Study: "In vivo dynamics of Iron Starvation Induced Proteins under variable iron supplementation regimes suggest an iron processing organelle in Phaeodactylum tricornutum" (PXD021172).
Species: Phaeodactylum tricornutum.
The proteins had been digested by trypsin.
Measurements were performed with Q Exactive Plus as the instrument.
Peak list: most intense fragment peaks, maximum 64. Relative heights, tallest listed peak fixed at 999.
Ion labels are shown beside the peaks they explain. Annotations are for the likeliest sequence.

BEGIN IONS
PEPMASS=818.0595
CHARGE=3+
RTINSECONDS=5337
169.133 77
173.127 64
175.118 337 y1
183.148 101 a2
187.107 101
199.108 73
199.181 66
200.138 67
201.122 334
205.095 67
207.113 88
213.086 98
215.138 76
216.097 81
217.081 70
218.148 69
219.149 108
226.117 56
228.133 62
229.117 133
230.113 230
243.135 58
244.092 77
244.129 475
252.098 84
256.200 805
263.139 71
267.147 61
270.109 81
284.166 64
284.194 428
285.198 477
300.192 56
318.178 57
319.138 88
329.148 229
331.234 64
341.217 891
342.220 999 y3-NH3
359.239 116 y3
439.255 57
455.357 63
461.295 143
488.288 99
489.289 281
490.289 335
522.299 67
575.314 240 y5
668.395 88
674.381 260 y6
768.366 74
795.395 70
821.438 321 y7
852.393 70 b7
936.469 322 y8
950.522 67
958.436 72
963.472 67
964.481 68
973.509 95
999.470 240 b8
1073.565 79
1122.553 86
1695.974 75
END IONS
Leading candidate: IPHDFQNFMEASVDFVTDIAR [90%]
Formula: C110H162N28O34S | Protein match: ATP synthase subunit a, chloroplastic (atpI, A0A6B9XQW9) | Precursor neutral mass: 2451.157 Da | Order not fixed by the main ion series: I1-N7, M9-V13, T17-D18, I19-A20